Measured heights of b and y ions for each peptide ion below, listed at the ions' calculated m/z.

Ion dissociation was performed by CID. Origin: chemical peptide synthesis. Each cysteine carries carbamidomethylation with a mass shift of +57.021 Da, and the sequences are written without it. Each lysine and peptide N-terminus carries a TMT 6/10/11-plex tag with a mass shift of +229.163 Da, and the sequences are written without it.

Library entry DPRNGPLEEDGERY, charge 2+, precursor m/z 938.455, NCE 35
345.197 3 b1
524.246 7 y4
639.273 1 y5
766.360 100 y13(2+)
768.316 2 y6
847.918 2 b13(2+)
1352.664 2 b10
1531.714 3 y13

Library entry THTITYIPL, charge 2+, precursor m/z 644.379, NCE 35
229.155 36 y2
342.239 3 y3
392.232 3 b5(2+)
473.763 44 b6(2+)
530.305 91 b7(2+)
569.324 2 b3
578.832 6 b8(2+)
682.409 4 b4
783.456 2 b5
946.520 8 b6
1059.604 100 b7

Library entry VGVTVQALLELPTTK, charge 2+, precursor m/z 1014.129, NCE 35
329.239 4 b1
376.276 8 y1
386.260 8 b2
477.323 9 y2
485.328 11 b3
578.371 4 y3
586.376 15 b4
675.424 100 y4
685.445 21 b5
788.508 46 y5
813.503 25 b6
884.540 31 b7
917.551 31 y6
997.624 33 b8
1030.635 22 y7
1110.708 30 b9
1143.719 18 y8
1214.756 17 y9
1239.751 54 b10
1342.814 15 y10
1352.835 44 b11
1441.883 5 y11
1542.930 10 y12
1550.936 1 b13
1699.020 5 y14

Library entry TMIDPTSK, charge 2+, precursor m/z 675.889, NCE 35
331.218 5 b1
376.276 12 y1
445.263 1 y6(2+)
462.258 8 b2
463.308 6 y2
510.783 1 y7(2+)
564.355 2 y3
575.342 14 b3
661.408 100 y4
690.369 78 b4
776.435 9 y5
787.422 3 b5
888.470 2 b6
889.519 5 y6
975.502 7 b7
1020.560 5 y7

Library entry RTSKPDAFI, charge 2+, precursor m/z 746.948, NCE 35
386.271 2 b1
466.308 7 b4(2+)
514.834 1 b5(2+)
562.287 1 y5
572.348 100 b6(2+)
574.351 2 b3
607.867 8 b7(2+)
681.401 22 b8(2+)
931.609 2 b4
1107.625 2 y8

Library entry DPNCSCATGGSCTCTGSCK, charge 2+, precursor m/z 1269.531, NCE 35
376.276 8 y1
442.250 5 b2
536.306 23 y2
556.293 14 b3
623.338 17 y3
645.278 3 y9(2+)
680.360 51 y4
702.299 6 y11(2+)
716.323 22 b4
752.823 5 y12(2+)
781.408 32 y5
803.356 20 b5
868.357 6 y14(2+)
911.873 35 y15(2+)
941.438 37 y6
963.386 32 b6
991.888 12 y16(2+)
1034.423 43 b7
1042.486 28 y7
1097.436 100 y18(2+)
1135.471 57 b8
1192.492 38 b9
1202.516 54 y8
1249.514 29 b10
1289.549 29 y9
1336.546 6 b11
1346.570 29 y10
1403.591 71 y11
1496.577 18 b12
1504.639 52 y12
1575.676 35 y13
1597.624 15 b13
1735.707 26 y14
1757.655 8 b14
1822.739 22 y15
1858.703 22 b15
1915.724 9 b16
1982.770 11 y16